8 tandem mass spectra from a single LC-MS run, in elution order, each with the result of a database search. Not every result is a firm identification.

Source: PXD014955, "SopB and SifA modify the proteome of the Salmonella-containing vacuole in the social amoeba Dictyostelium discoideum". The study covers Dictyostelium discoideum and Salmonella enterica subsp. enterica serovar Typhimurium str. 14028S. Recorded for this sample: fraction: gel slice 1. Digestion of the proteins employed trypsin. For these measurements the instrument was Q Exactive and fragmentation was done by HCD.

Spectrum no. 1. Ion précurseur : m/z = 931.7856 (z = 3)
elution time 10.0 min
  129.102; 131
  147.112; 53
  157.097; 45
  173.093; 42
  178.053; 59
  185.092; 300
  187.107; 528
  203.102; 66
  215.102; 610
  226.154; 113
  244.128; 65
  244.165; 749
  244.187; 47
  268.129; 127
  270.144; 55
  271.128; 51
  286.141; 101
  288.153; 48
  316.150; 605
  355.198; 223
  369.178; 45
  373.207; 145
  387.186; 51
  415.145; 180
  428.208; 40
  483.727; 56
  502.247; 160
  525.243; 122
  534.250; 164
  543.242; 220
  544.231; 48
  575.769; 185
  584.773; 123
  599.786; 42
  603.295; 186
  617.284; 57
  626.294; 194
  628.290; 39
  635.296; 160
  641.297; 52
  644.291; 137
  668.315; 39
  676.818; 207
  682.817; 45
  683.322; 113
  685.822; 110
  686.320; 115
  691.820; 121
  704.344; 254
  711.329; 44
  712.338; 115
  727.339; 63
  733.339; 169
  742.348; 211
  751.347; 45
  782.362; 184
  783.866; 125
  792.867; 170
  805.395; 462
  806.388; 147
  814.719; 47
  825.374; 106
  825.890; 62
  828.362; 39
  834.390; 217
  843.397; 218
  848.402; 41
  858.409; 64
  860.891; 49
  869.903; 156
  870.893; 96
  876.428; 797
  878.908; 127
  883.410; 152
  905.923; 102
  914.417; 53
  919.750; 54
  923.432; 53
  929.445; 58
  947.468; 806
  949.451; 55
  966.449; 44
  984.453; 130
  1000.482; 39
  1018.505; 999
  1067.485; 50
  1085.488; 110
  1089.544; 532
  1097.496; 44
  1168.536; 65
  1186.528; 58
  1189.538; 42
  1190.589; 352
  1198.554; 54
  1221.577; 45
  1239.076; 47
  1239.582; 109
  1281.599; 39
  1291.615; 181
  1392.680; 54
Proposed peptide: DVTPSDDKPAATTTTTTAAAATTTEEPK as its M+1 isotope - confident, 99%
Backbone bonds with an ion: 18 of 27
From protein: Uncharacterized protein DDB_G0286299 (DDB_G0286299, Q54LY8)
Peak identities:
* 147.112 = y1
* 244.165 = y2
* 373.207 = y3
* 187.107 = y3 2+
* 502.247 = y4
* 603.295 = y5
* 704.344 = y6
* 805.395 = y7
* 876.428 = y8
* 947.468 = y9
* 1018.505 = y10
* 1089.544 = y11
* 1190.589 = y12
* 1291.615 = y13
* 1392.680 = y14
* 848.402 = y17 2+
* 1239.076 = y25 2+
* 215.102 = b2
* 316.150 = b3
* 1097.496 = b11
* 1198.554 = b12
* 599.786 = b12 2+
* 751.347 = b15 2+
* 923.432 = b19 2+
* 129.102 = y1-H2O
* 226.154 = y2-H2O
* 355.198 = y3-H2O
* 858.409 = y8-H2O
* 929.445 = y9-H2O
* 1000.482 = y10-H2O
* 1281.599 = b13-H2O
* 641.297 = b13-H2O 2+
* 691.820 = b14-H2O 2+
* 742.348 = b15-H2O 2+
* 792.867 = b16-H2O 2+
* 843.397 = b17-H2O 2+
* 878.908 = b18-H2O 2+
* 914.417 = b19-H2O 2+
* 288.153 = a3
* 157.097 = PS-CO internal
* 173.093 = AT internal
* 185.092 = PS internal
* 203.102 = TT internal
* 244.128 = DK internal
* 268.129 = TPS-H2O internal
* 286.141 = TPS internal
* 415.145 = PSDD internal
* 543.242 = PSDDK internal
* 1239.582 = y25 2+ isotope

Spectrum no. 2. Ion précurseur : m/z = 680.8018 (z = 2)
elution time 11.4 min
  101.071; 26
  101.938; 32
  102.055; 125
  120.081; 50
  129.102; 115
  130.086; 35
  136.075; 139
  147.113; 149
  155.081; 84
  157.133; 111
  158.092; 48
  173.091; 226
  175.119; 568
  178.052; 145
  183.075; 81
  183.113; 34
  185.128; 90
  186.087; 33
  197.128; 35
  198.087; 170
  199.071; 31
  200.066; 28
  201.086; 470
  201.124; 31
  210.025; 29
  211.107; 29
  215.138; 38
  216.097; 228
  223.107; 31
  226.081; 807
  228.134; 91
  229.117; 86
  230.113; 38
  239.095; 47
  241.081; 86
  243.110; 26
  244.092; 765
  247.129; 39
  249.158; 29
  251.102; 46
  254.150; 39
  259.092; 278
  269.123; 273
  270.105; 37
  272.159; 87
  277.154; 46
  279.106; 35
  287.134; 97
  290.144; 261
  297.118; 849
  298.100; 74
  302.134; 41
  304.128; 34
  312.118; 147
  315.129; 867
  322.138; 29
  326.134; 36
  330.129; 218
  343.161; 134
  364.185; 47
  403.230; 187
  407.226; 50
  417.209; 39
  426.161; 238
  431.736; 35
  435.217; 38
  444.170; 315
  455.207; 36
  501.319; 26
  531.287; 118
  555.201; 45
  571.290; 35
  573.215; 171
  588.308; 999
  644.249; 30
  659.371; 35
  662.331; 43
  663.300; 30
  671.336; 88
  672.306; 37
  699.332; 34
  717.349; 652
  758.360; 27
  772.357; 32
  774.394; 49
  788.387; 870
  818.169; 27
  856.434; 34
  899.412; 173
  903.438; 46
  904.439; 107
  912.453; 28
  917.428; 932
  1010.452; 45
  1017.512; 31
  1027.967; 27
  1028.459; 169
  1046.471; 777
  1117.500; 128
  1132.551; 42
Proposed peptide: [Formyl]-NTAEEAEGQLDR - fairly confident, 85%
Backbone bonds with an ion: 10 of 11
From protein: Myosin-2 heavy chain (mhcA, P08799)
Peak identities:
* 175.119 = y1
* 290.144 = y2
* 403.230 = y3
* 531.287 = y4
* 588.308 = y5
* 717.349 = y6
* 788.387 = y7
* 917.428 = y8
* 1046.471 = y9
* 1117.500 = y10
* 244.092 = b2
* 315.129 = b3
* 444.170 = b4
* 573.215 = b5
* 644.249 = b6
* 158.092 = y1-NH3
* 899.412 = y8-H2O
* 1028.459 = y9-H2O
* 226.081 = b2-H2O
* 297.118 = b3-H2O
* 298.100 = b3-NH3
* 426.161 = b4-H2O
* 555.201 = b5-H2O
* 216.097 = a2
* 287.134 = a3
* 155.081 = TA-H2O internal
* 173.091 = TA internal
* 183.075 = AE-H2O internal
* 186.087 = GQ internal
* 201.086 = AE internal
* 201.124 = LD-CO internal
* 229.117 = LD internal
* 241.081 = EE-H2O internal
* 259.092 = EE internal
* 302.134 = TAE internal
* 312.118 = AEE-H2O internal
* 330.129 = AEE internal
* 101.071 = immonium Q
* 102.055 = immonium E

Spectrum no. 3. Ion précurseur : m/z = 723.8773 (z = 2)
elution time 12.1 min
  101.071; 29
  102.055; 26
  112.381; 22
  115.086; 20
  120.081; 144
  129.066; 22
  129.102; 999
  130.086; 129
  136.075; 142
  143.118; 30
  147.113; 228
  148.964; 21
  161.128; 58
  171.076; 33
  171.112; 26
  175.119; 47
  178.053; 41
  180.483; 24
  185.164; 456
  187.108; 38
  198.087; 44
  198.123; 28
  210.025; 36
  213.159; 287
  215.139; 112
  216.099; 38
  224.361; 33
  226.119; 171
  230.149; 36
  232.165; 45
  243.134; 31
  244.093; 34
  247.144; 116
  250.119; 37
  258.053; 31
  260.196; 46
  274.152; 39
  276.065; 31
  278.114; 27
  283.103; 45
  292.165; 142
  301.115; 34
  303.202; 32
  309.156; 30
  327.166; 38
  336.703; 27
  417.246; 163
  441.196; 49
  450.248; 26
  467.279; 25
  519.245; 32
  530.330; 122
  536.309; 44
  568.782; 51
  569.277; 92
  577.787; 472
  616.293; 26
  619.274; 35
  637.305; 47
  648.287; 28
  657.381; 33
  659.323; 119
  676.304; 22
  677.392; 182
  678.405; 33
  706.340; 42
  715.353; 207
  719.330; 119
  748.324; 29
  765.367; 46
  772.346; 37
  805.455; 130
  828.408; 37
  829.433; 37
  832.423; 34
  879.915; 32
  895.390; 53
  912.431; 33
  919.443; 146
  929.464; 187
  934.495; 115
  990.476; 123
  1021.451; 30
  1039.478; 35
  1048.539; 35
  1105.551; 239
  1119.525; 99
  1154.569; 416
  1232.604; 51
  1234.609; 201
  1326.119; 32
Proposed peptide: KYPQTYEEFIK as its M+1 isotope - fairly confident, 90%
Backbone bonds with an ion: 8 of 10
From protein: WD40 repeat-containing protein (DDB_G0293070, Q54CB5)
Peak identities:
* 147.113 = y1
* 260.196 = y2
* 536.309 = y4
* 828.408 = y6
* 929.464 = y7
* 1154.569 = y9
* 577.787 = y9 2+
* 659.323 = y10 2+
* 292.165 = b2
* 1039.478 = b8
* 129.102 = y1-H2O
* 130.086 = y1-NH3
* 912.431 = y7-NH3
* 568.782 = y9-H2O 2+
* 569.277 = y9-NH3 2+
* 274.152 = b2-H2O
* 1021.451 = b8-H2O
* 309.156 = PQT-H2O internal
* 327.166 = PQT internal
* 519.245 = EEFI internal
* 619.274 = PQTYE internal
* 101.071 = immonium Q
* 102.055 = immonium E
* 120.081 = immonium F
* 136.075 = immonium Y

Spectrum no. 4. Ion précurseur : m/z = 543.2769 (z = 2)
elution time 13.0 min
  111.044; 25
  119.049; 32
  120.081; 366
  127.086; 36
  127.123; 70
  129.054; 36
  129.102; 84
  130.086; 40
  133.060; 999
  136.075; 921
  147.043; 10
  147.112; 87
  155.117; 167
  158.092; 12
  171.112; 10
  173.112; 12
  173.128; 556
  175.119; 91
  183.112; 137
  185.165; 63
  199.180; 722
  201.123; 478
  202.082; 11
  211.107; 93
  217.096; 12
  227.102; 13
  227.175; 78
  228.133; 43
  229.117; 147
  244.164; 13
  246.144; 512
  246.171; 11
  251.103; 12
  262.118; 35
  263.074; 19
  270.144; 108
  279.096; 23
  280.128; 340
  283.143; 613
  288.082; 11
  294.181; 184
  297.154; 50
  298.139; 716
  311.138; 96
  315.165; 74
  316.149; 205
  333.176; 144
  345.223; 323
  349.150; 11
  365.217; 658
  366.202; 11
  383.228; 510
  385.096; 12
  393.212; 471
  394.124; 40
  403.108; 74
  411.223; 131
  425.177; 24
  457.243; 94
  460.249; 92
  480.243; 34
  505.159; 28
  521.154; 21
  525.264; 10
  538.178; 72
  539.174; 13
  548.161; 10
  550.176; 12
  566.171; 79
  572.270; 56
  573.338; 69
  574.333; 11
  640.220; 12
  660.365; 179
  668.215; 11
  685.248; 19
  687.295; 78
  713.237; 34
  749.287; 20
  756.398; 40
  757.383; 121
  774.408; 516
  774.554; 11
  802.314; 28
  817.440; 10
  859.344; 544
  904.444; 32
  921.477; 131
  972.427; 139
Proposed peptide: YFNSLDGIR as its M+1 isotope - confident, 99%
Backbone bonds with an ion: 7 of 8
From protein: Acyltransferase 3 domain-containing protein (DDB_G0272769, Q86L41)
Peak identities:
* 175.119 = y1
* 345.223 = y3
* 460.249 = y4
* 573.338 = y5
* 660.365 = y6
* 774.408 = y7
* 921.477 = y8
* 311.138 = b2
* 425.177 = b3
* 158.092 = y1-NH3
* 756.398 = y7-H2O
* 757.383 = y7-NH3
* 904.444 = y8-NH3
* 283.143 = a2
* 297.154 = NSL-H2O internal
* 298.139 = SLD-H2O internal
* 315.165 = NSL internal
* 316.149 = SLD internal
* 349.150 = FNS internal
* 120.081 = immonium F
* 136.075 = immonium Y

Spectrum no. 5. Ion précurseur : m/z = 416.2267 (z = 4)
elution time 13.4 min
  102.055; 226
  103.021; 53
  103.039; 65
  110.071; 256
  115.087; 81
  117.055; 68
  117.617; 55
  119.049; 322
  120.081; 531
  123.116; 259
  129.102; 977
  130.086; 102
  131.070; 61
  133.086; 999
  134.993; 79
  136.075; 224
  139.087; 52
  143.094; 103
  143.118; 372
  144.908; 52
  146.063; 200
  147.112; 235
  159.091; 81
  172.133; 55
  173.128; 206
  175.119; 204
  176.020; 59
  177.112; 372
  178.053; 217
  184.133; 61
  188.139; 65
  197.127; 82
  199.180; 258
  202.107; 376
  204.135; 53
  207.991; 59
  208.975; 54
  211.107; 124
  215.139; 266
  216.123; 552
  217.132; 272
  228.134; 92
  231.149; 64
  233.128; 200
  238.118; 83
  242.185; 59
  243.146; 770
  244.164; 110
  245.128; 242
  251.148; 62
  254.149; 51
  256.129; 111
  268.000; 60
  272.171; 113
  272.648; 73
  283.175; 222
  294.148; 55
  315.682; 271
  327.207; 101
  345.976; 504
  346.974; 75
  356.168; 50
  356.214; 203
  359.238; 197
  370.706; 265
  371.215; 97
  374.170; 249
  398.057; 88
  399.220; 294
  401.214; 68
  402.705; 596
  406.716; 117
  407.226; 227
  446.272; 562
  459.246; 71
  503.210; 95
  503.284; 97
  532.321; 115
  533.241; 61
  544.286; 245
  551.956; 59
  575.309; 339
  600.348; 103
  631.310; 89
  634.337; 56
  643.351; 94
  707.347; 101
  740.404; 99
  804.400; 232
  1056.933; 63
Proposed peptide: LKPFEELPYHLM[Oxidation]K as its M+1 isotope - fairly confident, 95%
Backbone bonds with an ion: 8 of 12
From protein: NACHT domain-containing protein (DDB_G0293032, Q54CE3)
Peak identities:
* 147.112 = y1
* 294.148 = y2
* 407.226 = y3
* 544.286 = y4
* 272.648 = y4 2+
* 707.347 = y5
* 804.400 = y6
* 402.705 = y6 2+
* 459.246 = y7 2+
* 242.185 = b2
* 129.102 = y1-H2O
* 130.086 = y1-NH3
* 643.351 = y5-CH4SO
* 740.404 = y6-CH4SO
* 370.706 = y6-CH4SO 2+
* 102.055 = immonium E
* 110.071 = immonium H
* 120.081 = immonium F
* 136.075 = immonium Y

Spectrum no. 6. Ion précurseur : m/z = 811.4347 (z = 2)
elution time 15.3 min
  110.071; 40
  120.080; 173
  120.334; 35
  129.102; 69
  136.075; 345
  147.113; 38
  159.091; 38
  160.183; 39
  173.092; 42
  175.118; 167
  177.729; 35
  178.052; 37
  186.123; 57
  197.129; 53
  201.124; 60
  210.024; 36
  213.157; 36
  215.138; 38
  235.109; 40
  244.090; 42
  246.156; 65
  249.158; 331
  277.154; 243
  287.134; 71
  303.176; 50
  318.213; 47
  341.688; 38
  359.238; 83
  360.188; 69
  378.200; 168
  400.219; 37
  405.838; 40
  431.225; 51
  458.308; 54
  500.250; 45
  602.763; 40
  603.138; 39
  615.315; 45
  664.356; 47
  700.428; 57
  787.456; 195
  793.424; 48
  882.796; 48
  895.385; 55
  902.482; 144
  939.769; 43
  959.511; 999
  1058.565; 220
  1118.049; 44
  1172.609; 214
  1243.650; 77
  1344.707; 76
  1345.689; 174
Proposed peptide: LYTANVGDSEIVLAR as its M+1 isotope - confident, 99%
Backbone bonds with an ion: 12 of 14
From protein: Protein spalten (spnA, O15743)
Peak identities:
* 175.118 = y1
* 246.156 = y2
* 359.238 = y3
* 458.308 = y4
* 700.428 = y6
* 787.456 = y7
* 902.482 = y8
* 959.511 = y9
* 1058.565 = y10
* 1172.609 = y11
* 1243.650 = y12
* 1344.707 = y13
* 277.154 = b2
* 378.200 = b3
* 664.356 = y13-NH3 2+
* 360.188 = b3-H2O
* 431.225 = b4-H2O
* 249.158 = a2
* 173.092 = TA internal
* 213.157 = IV internal
* 287.134 = TAN internal
* 136.075 = immonium Y

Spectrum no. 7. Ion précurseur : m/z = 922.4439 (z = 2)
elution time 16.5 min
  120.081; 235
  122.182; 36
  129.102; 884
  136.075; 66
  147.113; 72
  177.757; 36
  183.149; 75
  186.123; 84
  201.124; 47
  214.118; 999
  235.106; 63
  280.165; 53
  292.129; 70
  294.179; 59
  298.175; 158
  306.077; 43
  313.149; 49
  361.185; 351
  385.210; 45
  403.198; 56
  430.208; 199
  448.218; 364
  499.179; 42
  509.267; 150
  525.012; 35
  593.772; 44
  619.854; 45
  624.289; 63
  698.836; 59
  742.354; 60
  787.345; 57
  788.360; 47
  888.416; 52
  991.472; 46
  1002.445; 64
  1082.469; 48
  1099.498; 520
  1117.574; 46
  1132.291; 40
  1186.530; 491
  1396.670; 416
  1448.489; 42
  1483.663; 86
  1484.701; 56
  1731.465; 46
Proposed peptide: [Carbamidomethyl]-VGFSPISPSQYDTNFK - leaning, 75%
Peak identities:
* 147.113 = y1
* 294.179 = y2
* 509.267 = y4
* 624.289 = y5
* 787.345 = y6
* 1002.445 = y8
* 1099.498 = y9
* 1186.530 = y10
* 593.772 = y10 2+
* 1396.670 = y12
* 698.836 = y12 2+
* 742.354 = y13 2+
* 214.118 = b2
* 361.185 = b3
* 448.218 = b4
* 1082.469 = y9-NH3
* 430.208 = b4-H2O
* 129.102 = a1
* 186.123 = a2
* 201.124 = IS internal
* 235.106 = FS internal
* 280.165 = SPI-H2O internal
* 292.129 = QY internal
* 298.175 = SPI internal
* 313.149 = PSQ internal
* 120.081 = immonium F
* 136.075 = immonium Y

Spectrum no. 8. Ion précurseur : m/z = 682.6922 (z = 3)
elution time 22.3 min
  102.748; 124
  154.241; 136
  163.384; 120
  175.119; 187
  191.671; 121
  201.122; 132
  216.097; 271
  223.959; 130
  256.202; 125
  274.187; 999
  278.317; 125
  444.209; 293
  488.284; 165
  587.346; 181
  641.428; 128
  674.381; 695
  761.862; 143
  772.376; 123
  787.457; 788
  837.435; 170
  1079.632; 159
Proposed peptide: TNVEISDIGNDVLSVVDVR as its M+2 isotope - fairly confident, 90%
Backbone bonds with an ion: 8 of 18
From protein: Uncharacterized protein (DDB_G0269976, Q55CN9)
Peak identities:
* 175.119 = y1
* 274.187 = y2
* 488.284 = y4
* 587.346 = y5
* 674.381 = y6
* 787.457 = y7
* 216.097 = b2
* 444.209 = b4
* 201.122 = IS internal